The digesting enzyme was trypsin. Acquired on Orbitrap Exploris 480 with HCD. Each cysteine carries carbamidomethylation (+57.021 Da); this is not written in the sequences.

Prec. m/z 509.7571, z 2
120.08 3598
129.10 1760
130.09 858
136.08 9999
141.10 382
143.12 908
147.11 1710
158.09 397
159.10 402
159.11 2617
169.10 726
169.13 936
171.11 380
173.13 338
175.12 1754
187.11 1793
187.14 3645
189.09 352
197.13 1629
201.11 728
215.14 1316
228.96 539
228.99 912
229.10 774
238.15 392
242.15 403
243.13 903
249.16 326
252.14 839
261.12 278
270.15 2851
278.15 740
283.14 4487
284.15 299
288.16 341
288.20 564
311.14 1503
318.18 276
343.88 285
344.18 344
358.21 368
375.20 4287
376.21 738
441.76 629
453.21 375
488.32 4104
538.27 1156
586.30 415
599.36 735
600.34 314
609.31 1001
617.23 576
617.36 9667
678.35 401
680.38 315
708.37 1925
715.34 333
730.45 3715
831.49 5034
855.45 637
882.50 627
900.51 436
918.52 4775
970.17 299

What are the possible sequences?
YFVAYPMK
Reliability: 99%

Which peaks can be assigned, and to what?
imm(F) (120.08), y1-H2O (129.10), y1-NH3 (130.09), imm(Y) (136.08), y1 (147.11), y2-NH3 (261.12), y2 (278.15), a2 (283.14), b2 (311.14), int(FVA) (318.18), y3 (375.20), y4 (538.27), y5 (609.31), y6 (708.37), y7 (855.45)

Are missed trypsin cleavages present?
The peptide contains none.

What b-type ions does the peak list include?
b2.

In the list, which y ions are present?
y1, y2, y3, y4, y5, y6 and y7.

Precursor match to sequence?
Against the calculated m/z of 509.7570, the error is +0.3 ppm.